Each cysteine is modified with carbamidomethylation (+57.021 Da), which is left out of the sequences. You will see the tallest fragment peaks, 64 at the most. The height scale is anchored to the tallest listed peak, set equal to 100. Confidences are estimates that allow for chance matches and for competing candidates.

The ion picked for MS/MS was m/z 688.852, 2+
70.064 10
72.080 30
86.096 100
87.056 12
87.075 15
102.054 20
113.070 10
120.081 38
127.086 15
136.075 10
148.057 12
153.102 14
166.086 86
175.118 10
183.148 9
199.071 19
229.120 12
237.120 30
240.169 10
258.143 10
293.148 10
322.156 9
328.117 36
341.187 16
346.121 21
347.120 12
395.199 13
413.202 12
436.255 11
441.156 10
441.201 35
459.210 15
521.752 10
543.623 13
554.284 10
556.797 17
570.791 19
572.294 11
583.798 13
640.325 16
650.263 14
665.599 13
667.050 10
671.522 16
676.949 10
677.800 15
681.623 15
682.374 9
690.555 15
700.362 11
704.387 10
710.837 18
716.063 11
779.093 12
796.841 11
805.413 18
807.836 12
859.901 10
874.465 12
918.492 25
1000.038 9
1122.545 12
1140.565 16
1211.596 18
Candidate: ESELLDPDKLAF
Confidence: moderate
Alternatives: n/a
Measured neutral mass: 1375.689 Da
Assigned peaks:
imm L/I: 86.10
y1: 166.09
imm F: 120.08
b3-H2O: 328.12
b4-H2O: 441.20
y2: 237.12
y8: 918.49
b3: 346.12
a1: 102.05
b2-H2O: 199.07
b10(2+): 570.79
b11: 1211.60
y7: 805.41
b10: 1140.57
b4: 459.21
b5: 572.29
imm P: 70.06
b5-H2O: 554.28

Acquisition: The material is from Haloferax mediterranei ATCC 33500. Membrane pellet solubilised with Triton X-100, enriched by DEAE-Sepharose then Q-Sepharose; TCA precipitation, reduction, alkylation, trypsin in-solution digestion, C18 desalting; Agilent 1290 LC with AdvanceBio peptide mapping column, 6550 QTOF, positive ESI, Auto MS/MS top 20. Conditions of this sample: strain: R-4 (ATCC 33500); material: membrane fraction (detergent micelles); genotype: wild type; treatment: anaerobic with 50 mM nitrate (denitrifying); time: 6 days anaerobic incubation; medium: 20% salt water with 0.5% yeast extract; extract: Triton X-100 solubilised membrane proteins; method: reversed-phase peptide LC, positive ESI QTOF, Auto MS/MS. Peptides were generated by digestion with trypsin. Fragmented by CID.